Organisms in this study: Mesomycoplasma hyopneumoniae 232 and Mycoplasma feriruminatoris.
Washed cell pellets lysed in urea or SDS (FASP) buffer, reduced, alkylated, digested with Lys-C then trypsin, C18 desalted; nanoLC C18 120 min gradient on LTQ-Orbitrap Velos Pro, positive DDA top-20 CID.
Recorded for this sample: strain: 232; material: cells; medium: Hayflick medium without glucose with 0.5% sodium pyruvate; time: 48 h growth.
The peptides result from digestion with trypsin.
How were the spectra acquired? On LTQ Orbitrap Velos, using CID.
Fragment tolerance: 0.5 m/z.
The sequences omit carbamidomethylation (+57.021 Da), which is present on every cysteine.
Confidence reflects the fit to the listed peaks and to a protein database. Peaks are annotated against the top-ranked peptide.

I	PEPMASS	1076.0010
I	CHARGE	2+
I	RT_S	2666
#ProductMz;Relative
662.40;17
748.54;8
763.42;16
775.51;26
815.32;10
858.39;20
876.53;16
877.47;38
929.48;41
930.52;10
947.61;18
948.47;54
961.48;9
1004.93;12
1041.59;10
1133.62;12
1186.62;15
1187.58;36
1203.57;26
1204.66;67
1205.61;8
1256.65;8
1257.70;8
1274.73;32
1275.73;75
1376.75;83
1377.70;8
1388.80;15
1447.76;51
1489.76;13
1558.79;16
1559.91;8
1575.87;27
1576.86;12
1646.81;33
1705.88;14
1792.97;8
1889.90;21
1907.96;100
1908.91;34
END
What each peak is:
  662.40 y6+
  763.42 y7+ +T
  877.47 y8+ +N
  948.47 y9+ +A
  1204.66 y11+ +QQ
  1275.73 y12+ +A
  1376.75 y13+ +T
  1447.76 y14+ +A
  1575.87 y15+ +Q
  1646.81 y16+ +A
  1004.93 y19++ +QSF
  775.51 b8+
  876.53 b9+ +T
  947.61 b10+ +A
  1203.57 b12+ +QQ
  1274.73 b13+ +A
  1388.80 b14+ +N
  1489.76 b15+ +T
  1576.86 b16+ +S
  1705.88 b17+ +E
  1792.97 b18+ +S
  1907.96 b19+ +D
  1187.58 y11-NH3+
  858.39 b9-H2O+
  929.48 b10-H2O+
  1256.65 b13-H2O+
  1889.90 b19-H2O+
  1186.62 b12-NH3+ or y11-H2O+
  1558.79 b16-H2O+ or y15-NH3+
  1205.61 y11+ isotope
  1377.70 y13+ isotope
  1908.91 b19+ isotope
Candidate sequences: {"AAQSFAQATAQQANTSESDPK": "very high"}
Calculated mass: 2149.9876 Da; Intensity explained: 93%; Bond coverage: 15 of 20; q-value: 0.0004; Residues whose order the peaks leave open: Q3-F5, P20-K21